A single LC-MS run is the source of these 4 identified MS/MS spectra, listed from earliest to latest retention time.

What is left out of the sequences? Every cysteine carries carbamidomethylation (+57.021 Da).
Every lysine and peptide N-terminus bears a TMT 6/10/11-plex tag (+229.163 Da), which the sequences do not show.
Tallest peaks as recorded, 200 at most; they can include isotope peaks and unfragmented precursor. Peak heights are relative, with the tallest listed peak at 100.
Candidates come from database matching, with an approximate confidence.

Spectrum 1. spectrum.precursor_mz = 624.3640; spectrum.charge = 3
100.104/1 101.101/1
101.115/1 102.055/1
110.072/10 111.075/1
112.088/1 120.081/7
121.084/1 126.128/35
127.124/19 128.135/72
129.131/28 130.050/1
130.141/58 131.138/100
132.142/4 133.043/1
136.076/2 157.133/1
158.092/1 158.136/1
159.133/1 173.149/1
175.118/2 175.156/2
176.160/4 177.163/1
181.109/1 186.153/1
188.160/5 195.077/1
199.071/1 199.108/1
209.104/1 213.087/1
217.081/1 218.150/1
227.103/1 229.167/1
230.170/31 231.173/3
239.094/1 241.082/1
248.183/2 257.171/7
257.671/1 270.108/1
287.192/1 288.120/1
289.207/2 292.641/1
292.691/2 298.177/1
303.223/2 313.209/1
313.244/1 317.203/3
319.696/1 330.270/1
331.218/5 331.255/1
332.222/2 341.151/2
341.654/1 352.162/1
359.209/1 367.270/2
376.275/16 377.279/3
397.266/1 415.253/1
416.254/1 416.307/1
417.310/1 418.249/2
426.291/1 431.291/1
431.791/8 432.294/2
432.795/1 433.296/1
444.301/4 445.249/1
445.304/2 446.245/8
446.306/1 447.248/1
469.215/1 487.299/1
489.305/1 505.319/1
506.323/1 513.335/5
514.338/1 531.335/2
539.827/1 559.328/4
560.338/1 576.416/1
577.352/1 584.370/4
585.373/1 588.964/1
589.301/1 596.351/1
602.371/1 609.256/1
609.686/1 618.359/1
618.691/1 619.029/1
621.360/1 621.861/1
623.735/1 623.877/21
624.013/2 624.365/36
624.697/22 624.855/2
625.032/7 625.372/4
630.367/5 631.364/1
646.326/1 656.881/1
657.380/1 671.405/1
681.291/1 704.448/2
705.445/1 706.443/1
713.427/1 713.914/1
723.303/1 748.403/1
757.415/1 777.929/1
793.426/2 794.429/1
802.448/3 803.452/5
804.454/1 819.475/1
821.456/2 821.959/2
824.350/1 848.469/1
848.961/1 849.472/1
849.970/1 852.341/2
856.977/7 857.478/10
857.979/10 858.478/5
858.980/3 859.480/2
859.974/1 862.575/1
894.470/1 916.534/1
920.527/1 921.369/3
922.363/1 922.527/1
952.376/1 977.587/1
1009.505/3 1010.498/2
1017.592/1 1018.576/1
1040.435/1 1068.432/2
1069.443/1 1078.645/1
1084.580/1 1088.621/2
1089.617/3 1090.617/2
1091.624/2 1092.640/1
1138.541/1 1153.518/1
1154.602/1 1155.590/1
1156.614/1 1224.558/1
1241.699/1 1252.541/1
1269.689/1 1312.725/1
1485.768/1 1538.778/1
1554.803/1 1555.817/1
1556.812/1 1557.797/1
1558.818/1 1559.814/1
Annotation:
102.055  imm E
126.128  tag reporter
127.124  tag reporter
128.135  tag reporter
129.131  tag reporter
130.141  tag reporter
131.138  tag reporter
132.142  tag reporter M+1
136.076  imm Y
230.170  tag ion
231.173  tag ion M+1
289.207  a1
317.203  b1
367.270  y2^2
376.275  y1
377.279  y1 M+1
418.249  a2
431.791  y3^2
432.294  y3^2 M+1
432.795  y3^2 M+2
433.296  y3^2 M+3
446.245  b2
447.248  b2 M+1
489.305  y4^2
531.335  a3
539.827  y5^2
559.328  b3
602.371  a4
618.359  parent-H2O^3
618.691  parent-H2O^3 M+1
619.029  parent-H2O^3 M+2
621.360  y6^2
621.861  y6^2 M+1
624.365  parent^3
624.697  parent^3 M+1
625.032  parent^3 M+2
630.367  b4
631.364  b4 M+1
656.881  y7^2
657.380  y7^2 M+1
713.427  y8^2
748.403  b9^2
793.426  b5
794.429  b5 M+1
862.575  y3
894.470  b6
1009.505  b7
1078.645  y5
1138.541  b8
1241.699  y6
Suggested sequence: SEIAYTDEKK
Confidence in the match: 0.99
Matched intensity: 67%; Measured neutral mass: 1870.070 Da; Residues whose order the peaks leave open: none

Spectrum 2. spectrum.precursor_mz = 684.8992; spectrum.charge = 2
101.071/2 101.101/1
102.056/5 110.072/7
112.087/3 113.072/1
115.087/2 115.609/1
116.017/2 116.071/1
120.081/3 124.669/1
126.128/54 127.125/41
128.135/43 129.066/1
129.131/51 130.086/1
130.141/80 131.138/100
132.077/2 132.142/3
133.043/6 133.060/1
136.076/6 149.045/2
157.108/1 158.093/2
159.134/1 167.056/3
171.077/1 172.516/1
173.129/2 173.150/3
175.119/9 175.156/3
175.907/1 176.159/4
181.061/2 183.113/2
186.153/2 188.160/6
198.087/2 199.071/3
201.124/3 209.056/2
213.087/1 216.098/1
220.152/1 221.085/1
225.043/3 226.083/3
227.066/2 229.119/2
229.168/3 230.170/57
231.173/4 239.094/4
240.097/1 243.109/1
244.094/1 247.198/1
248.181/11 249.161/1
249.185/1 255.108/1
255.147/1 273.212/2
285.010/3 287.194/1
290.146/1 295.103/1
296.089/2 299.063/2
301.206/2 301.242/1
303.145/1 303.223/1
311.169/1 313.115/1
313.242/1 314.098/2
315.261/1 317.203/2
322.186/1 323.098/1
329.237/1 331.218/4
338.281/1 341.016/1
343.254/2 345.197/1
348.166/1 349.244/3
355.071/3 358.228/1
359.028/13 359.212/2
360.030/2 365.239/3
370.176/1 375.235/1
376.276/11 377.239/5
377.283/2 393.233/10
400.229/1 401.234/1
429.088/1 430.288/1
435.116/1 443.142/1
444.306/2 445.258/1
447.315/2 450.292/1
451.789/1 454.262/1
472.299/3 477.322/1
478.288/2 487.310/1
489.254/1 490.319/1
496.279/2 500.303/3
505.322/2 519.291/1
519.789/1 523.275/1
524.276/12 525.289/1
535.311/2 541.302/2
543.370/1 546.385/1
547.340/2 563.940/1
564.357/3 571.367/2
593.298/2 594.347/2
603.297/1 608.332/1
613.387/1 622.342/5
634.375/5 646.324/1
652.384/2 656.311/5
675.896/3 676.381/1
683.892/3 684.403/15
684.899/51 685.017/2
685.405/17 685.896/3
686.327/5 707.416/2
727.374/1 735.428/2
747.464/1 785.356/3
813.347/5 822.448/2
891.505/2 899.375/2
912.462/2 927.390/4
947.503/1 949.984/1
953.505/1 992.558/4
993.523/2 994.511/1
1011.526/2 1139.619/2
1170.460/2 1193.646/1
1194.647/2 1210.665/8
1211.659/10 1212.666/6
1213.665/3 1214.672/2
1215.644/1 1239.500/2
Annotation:
120.081  imm F
126.128  tag reporter
127.125  tag reporter
128.135  tag reporter
129.131  tag reporter
130.141  tag reporter
131.138  tag reporter
132.142  tag reporter M+1
230.170  tag ion
231.173  tag ion M+1
349.244  a1
376.276  y1
377.239  b1
377.283  y1 M+1
450.292  a2
478.288  b2
490.319  y2
535.311  b3
547.340  y3
594.347  a4
622.342  b4
634.375  y4
675.896  parent-H2O^2
676.381  parent-NH3^2
684.899  parent^2
685.405  parent^2 M+1
735.428  b5
747.464  y5
822.448  b6
891.505  y7
992.558  y8
993.523  b8
Suggested sequence: FTGSISGNK
Confidence in the match: 0.90
Matched intensity: 60%; Measured neutral mass: 1367.784 Da; Residues whose order the peaks leave open: none

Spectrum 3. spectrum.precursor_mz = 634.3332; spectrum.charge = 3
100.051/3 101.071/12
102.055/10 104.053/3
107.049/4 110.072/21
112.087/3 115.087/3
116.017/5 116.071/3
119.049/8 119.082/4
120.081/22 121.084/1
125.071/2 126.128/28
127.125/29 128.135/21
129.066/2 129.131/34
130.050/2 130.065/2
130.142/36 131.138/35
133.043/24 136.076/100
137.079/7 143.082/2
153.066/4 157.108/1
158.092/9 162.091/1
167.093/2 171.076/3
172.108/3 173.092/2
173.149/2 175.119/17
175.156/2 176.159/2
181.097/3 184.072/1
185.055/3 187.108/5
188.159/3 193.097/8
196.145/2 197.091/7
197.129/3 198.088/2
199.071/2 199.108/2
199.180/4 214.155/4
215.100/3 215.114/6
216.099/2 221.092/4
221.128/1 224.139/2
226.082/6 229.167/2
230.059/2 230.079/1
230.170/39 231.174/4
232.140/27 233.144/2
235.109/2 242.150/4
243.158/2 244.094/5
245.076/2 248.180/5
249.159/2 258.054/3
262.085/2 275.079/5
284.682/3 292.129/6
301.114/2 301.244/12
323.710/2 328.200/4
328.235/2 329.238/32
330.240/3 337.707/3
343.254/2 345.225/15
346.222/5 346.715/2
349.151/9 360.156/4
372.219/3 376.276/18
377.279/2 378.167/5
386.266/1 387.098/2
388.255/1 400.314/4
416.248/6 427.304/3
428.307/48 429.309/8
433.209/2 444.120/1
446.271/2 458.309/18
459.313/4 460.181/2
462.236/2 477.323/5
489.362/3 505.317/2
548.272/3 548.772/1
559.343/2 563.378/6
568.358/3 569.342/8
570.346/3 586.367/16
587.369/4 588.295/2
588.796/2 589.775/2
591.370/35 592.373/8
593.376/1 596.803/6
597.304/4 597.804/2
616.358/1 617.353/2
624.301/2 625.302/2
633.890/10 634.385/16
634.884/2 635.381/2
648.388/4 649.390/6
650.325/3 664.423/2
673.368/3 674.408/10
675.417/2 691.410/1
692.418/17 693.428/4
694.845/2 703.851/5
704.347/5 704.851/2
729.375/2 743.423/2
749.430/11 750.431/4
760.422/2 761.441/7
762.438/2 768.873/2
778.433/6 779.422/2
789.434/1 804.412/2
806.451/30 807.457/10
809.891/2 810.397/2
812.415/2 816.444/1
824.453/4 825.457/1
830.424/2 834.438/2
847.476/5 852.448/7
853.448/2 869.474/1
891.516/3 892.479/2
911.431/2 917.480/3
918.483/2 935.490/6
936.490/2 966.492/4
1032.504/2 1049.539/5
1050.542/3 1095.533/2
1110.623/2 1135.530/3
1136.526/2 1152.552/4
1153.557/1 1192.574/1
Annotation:
101.071  imm Q
102.055  imm E
112.087  imm R-NH3
126.128  tag reporter
127.125  tag reporter
128.135  tag reporter
129.131  tag reporter
130.142  tag reporter
131.138  tag reporter
133.043  imm C(cam)
136.076  imm Y
137.079  imm Y M+1
157.108  y1-H2O
158.092  y1-NH3
175.119  y1
193.097  GY-CO internal
214.155  QL-CO internal
215.114  y2-NH3
216.099  NE-CO internal
221.092  GY internal
226.082  NE-H2O internal
230.170  tag ion
231.174  tag ion M+1
232.140  y2
233.144  y2 M+1
242.150  QL internal
244.094  NE internal
262.085  TC internal
275.079  CN internal
292.129  YQ internal
301.114  NEG internal
301.244  a1
328.200  y3-NH3
329.238  b1
330.240  b1 M+1
345.225  y3
349.151  GYQ internal
400.314  a2
428.307  b2
429.309  b2 M+1
458.309  y4
459.313  y4 M+1
462.236  GYQL internal
563.378  a3
569.342  y5-NH3
570.346  y5-NH3 M+1
586.367  y5
587.369  y5 M+1
591.370  b3
592.373  b3 M+1
593.376  b3 M+2
664.423  a4
674.408  b4-H2O
675.417  b4-H2O M+1
692.418  b4
693.428  b4 M+1
749.430  y6
750.431  y6 M+1
806.451  y7
807.457  y7 M+1
824.453  a5
825.457  a5 M+1
834.438  b5-H2O
852.448  b5
853.448  b5 M+1
917.480  y8-H2O
918.483  y8-H2O M+1
935.490  y8
936.490  y8 M+1
966.492  b6
1032.504  y9-NH3
1049.539  y9
1050.542  y9 M+1
1095.533  b7
1135.530  b8-NH3
1136.526  b8-NH3 M+1
1152.552  b8
1153.557  b8 M+1
Suggested sequence: VVYTCNEGYQLIGR
Confidence in the match: 0.99
Matched intensity: 69%; Measured neutral mass: 1899.978 Da; Residues whose order the peaks leave open: none

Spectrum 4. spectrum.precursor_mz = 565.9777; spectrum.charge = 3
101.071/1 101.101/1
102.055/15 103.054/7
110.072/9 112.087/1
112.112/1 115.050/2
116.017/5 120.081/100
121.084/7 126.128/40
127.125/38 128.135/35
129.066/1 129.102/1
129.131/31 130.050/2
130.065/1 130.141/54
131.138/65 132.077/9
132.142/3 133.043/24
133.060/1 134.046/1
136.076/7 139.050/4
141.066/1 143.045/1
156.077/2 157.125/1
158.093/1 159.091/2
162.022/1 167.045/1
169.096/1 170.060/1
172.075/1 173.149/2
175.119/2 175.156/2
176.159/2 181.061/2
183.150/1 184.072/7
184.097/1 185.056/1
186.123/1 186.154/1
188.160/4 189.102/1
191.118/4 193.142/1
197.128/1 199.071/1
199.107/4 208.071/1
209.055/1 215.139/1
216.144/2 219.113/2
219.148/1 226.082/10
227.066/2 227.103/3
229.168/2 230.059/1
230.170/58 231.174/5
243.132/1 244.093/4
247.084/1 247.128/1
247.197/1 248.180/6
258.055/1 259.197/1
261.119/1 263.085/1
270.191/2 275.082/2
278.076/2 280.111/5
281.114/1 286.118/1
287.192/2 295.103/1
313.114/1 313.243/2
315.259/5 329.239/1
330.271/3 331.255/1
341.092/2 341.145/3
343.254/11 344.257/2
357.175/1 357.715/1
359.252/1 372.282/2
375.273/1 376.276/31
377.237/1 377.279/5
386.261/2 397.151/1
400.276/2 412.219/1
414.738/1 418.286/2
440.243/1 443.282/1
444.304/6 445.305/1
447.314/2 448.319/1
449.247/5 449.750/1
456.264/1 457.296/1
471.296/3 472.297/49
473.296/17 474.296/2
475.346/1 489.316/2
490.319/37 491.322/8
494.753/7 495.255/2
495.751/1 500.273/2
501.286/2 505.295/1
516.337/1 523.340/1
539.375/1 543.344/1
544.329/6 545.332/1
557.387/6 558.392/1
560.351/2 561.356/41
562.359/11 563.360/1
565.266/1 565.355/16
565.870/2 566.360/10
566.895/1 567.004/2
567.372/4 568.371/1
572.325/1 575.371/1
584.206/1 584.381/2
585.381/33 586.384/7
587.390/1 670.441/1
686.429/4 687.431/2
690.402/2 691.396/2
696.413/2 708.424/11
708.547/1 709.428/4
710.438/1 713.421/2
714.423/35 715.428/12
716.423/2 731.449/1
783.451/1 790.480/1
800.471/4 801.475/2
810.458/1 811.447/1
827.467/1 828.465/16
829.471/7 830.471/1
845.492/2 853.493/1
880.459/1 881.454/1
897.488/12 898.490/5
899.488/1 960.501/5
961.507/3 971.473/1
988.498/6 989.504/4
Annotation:
102.055  imm E
120.081  imm F
121.084  imm F M+1
126.128  tag reporter
127.125  tag reporter
128.135  tag reporter
129.131  tag reporter
130.141  tag reporter
131.138  tag reporter
132.142  tag reporter M+1
133.043  imm C(cam)
134.046  imm C(cam) M+1
191.118  FA-CO internal
215.139  EI-CO internal
219.113  FA internal
226.082  EN-H2O internal
230.170  tag ion
231.174  tag ion M+1
243.132  EI internal
244.093  EN internal
247.084  NC-CO internal
275.082  NC internal
315.259  a1
343.254  b1
344.257  b1 M+1
357.175  IEN internal
359.252  y1-NH3
376.276  y1
377.279  y1 M+1
444.304  a2
445.305  a2 M+1
472.297  b2
473.296  b2 M+1
474.296  b2 M+2
490.319  y2
491.322  y2 M+1
543.344  y3-H2O
544.329  y3-NH3
545.332  y3-NH3 M+1
557.387  a3
558.392  a3 M+1
561.356  y3
562.359  y3 M+1
563.360  y3 M+2
585.381  b3
586.384  b3 M+1
587.390  b3 M+2
686.429  a4
687.431  a4 M+1
691.396  y4-NH3
696.413  b4-H2O
708.424  y4
709.428  y4 M+1
710.438  y4 M+2
714.423  b4
715.428  b4 M+1
800.471  a5
801.475  a5 M+1
810.458  b5-H2O
811.447  b5-NH3
828.465  b5
829.471  b5 M+1
830.471  b5 M+2
960.501  a6
961.507  a6 M+1
971.473  b6-NH3
988.498  b6
989.504  b6 M+1
Suggested sequence: LEIENCFANK
Confidence in the match: 0.99
Matched intensity: 76%; Measured neutral mass: 1694.911 Da; Residues whose order the peaks leave open: none

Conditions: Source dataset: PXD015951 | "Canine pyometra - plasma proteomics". Sample from Canis lupus familiaris. Experimental condition: material: blood plasma. The digestion used trypsin. Run on Q Exactive Plus.